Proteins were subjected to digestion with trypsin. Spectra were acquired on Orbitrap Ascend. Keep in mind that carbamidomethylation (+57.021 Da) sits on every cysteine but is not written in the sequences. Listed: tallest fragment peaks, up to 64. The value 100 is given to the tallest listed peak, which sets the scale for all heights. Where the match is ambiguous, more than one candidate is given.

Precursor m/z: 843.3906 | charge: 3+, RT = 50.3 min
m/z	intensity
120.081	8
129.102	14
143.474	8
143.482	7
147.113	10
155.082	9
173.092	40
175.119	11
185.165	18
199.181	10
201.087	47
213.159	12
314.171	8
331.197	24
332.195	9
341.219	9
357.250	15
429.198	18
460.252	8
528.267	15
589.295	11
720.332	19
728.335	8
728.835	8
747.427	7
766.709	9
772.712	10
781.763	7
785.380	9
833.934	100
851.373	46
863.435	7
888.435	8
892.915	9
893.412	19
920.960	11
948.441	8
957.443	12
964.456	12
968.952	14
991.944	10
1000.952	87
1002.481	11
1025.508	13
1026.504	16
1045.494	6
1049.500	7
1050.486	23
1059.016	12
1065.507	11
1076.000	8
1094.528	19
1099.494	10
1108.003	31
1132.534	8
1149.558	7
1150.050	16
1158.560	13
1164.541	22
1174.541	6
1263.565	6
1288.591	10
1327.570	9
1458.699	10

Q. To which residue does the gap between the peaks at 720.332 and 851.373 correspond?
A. A residue mass of 131.040, that of methionine (M), matches the observed gap of 131.041.

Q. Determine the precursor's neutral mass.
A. 2527.150 Da, which is the difference m/z − 1.00728 multiplied by 3.

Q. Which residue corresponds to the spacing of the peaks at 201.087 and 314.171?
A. The gap comes to 113.084. The residue that fits is leucine or isoleucine (L/I), residue mass 113.084.

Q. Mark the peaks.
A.
- 147.113: y1 +K
- 332.195: y3 +GQ
- 460.252: y4 +Q
- 589.295: y5 +E
- 720.332: y6 +M
- 851.373: y7 +M
- 964.456: y8 +I
- 1065.507: y9 +T
- 1327.570: y11 +DM[+15.9949]
- 728.335: y12++ +K
- 892.915: y15++ +SEL
- 957.443: y16++ +E
- 1000.952: y17++ +S
- 1050.486: y18++ +V
- 1108.003: y19++ +D
- 1164.541: y20++ +L
- 201.087: b2 +AE
- 314.171: b3 +L
- 429.198: b4 +D
- 528.267: b5 +V
- 129.102: y1-H2O
- 1263.565: y11-CH4SO
- 968.952: y17-CH4SO++
- 991.944: y17-H2O++
- 1076.000: y19-CH4SO++
- 1099.494: y19-NH3++
- 173.092: a2
- 728.835: y12++ M+1

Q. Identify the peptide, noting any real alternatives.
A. AELDVSESELKDM[+15.9949]TIMMEQGQK, 0.99

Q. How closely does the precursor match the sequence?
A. Error +0.3 ppm vs. calculated m/z 843.3903.

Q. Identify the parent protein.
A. Chromosome condensation protein dpy-27 (dpy-27, P48996), residues 506 to 527.

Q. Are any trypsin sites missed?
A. Missed sites: 1, after K11.

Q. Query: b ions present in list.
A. b2, b3, b4 and b5.